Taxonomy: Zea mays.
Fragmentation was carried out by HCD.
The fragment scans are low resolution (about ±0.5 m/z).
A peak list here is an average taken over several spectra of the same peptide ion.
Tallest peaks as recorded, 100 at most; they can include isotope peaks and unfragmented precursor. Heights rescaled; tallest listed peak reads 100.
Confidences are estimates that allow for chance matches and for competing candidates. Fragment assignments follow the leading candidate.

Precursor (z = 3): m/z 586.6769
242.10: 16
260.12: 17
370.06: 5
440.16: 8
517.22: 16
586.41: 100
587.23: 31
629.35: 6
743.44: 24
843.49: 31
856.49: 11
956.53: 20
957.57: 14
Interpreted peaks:
260.12 y2 +LK
517.22 y5 +AAD
242.10 b2 +KL
743.44 b6
856.49 b7 +I
Best match: KLIFQLIQQEAADLK (confidence 90%)
Modifications: none
Formula: C81H136N20O23
Calculated monoisotopic mass: 1757.0087 Da
Intensity explained: 28%
Cleavages seen: 5 of 14